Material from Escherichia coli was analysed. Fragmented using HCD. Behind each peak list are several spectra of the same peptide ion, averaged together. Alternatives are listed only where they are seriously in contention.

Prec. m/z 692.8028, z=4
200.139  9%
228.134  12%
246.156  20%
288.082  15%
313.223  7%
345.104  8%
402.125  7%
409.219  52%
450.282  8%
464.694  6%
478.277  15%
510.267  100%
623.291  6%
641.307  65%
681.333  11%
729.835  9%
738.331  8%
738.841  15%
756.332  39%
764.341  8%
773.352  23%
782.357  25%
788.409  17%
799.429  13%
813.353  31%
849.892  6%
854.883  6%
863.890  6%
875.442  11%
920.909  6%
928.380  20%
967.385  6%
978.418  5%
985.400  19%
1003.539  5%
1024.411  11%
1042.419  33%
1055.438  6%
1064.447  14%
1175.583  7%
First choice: AVGLHYFSKGN[Deamidated]GEN[Deamidated]SYGGN[Deamidated]GDMTYAR
Match probability: 99%
Elemental formula: C119H170N32O43S | Monoisotopic mass: 2767.1820 Da | Matched intensity: 93% | Cleavages seen: 18 of 25 | From protein: Outer membrane porin F (ompF, P02931) | Taxon: Escherichia coli | Order not shown by the fragments: A1-G3, L4-H5, Y6-F7, G10-N11, G12-E13, A25-R26
Fragment assignments: [(200.139, "a_3"), (228.134, "b_3"), (246.156, "y_2"), (288.082, "int. N[Deamidated]GD"), (345.104, "int. GN[Deamidated]GD"), (409.219, "y_3"), (450.282, "a_5"), (464.694, "y_8++"), (478.277, "b_5"), (510.267, "y_4"), (623.291, "y_5-H2O"), (641.307, "y_5"), (681.333, "b_13++"), (729.835, "b_14-H2O++"), (738.841, "b_14++"), (756.332, "y_6"), (773.352, "b_15-H2O++"), (782.357, "b_15++"), (788.409, "b_7"), (813.353, "y_7"), (854.883, "b_16-H2O++"), (863.890, "b_16++"), (875.442, "b_8"), (920.909, "b_18++"), (928.380, "y_8"), (967.385, "y_9-H2O"), (978.418, "b_19++"), (985.400, "y_9"), (1003.539, "b_9"), (1024.411, "y_10-H2O"), (1042.419, "y_10"), (1055.438, "b_21-H2O++"), (1064.447, "b_21++"), (1175.583, "b_11")]